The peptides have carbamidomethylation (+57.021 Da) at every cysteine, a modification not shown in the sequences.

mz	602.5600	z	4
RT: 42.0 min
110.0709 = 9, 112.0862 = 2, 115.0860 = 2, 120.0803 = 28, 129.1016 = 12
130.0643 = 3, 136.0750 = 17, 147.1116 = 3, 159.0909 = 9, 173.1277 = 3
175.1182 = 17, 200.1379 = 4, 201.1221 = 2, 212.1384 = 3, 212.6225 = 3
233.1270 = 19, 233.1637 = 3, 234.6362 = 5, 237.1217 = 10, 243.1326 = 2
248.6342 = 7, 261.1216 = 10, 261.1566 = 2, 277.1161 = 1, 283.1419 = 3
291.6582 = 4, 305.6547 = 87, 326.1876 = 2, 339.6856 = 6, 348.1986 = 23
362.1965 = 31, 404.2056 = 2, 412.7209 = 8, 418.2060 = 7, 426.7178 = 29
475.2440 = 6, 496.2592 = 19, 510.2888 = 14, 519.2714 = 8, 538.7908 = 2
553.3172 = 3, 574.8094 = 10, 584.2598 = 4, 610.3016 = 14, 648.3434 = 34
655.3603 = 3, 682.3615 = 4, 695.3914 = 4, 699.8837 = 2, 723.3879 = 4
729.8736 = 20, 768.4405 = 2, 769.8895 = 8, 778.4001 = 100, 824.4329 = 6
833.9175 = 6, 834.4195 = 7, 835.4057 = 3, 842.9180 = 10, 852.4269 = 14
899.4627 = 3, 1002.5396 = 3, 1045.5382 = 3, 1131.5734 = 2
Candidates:
* TRTHNLEPYFESFINNLRR [0.99]
Mods: none
Elemental formula: C107H163N33O31
Theoretical neutral mass: 2406.2193 Da
Error: -3.5 ppm
Taxon: Homo sapiens
Precursor neutral mass: 2406.211 Da
Stretches of unproven order: T1-H4, S12-R18
Identified fragments:
110.0709 = 9 = Imm-H, 112.0862 = 2 = Imm-R-NH3, 115.0860 = 2 = none, 120.0803 = 28 = Imm-F, 129.1016 = 12 = none
130.0643 = 3 = none, 136.0750 = 17 = Imm-Y, 147.1116 = 3 = none, 159.0909 = 9 = none, 173.1277 = 3 = none
175.1182 = 17 = y1, 200.1379 = 4 = none, 201.1221 = 2 = none, 212.1384 = 3 = none, 212.6225 = 3 = none
233.1270 = 19 = PY-CO internal, 233.1637 = 3 = FI-CO internal, 234.6362 = 5 = none, 237.1217 = 10 = none, 243.1326 = 2 = LE internal
248.6342 = 7 = b4(2+), 261.1216 = 10 = PY internal, 261.1566 = 2 = FI internal, 277.1161 = 1 = FE internal, 283.1419 = 3 = none
291.6582 = 4 = none, 305.6547 = 87 = b5(2+), 326.1876 = 2 = none, 339.6856 = 6 = none, 348.1986 = 23 = none
362.1965 = 31 = b6(2+), 404.2056 = 2 = none, 412.7209 = 8 = none, 418.2060 = 7 = b7-NH3(2+), 426.7178 = 29 = b7(2+)
475.2440 = 6 = b8(2+), 496.2592 = 19 = b4, 510.2888 = 14 = y8(2+), 519.2714 = 8 = y12(3+), 538.7908 = 2 = none
553.3172 = 3 = none, 574.8094 = 10 = y9(2+), 584.2598 = 4 = none, 610.3016 = 14 = b5, 648.3434 = 34 = y10(2+)
655.3603 = 3 = y5-NH3, 682.3615 = 4 = none, 695.3914 = 4 = a6, 699.8837 = 2 = none, 723.3879 = 4 = b6
729.8736 = 20 = y11(2+), 768.4405 = 2 = y6-NH3, 769.8895 = 8 = y12-NH3(2+), 778.4001 = 100 = y12(2+), 824.4329 = 6 = a7
833.9175 = 6 = y13-H2O(2+), 834.4195 = 7 = b7-H2O, 835.4057 = 3 = b7-NH3, 842.9180 = 10 = y13(2+), 852.4269 = 14 = b7
899.4627 = 3 = y14(2+), 1002.5396 = 3 = y8-NH3, 1045.5382 = 3 = none, 1131.5734 = 2 = none

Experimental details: Sample species: Homo sapiens. The study characterises the normal human urinary proteome and endogenous peptidome as a reference for biomarker discovery. Urine from six healthy individuals was separated by ultrafiltration into a protein fraction and an endogenous peptide fraction, which were each fractionated and analysed by LC-MS/MS in duplicate injections. Conditions of this sample: material: urine; clinical group: healthy; extract: protein fraction (ultrafiltration retentate, digested); fraction: fraction 7-9; method: LC-MS/MS, Q Exactive. Fragmentation mode: HCD.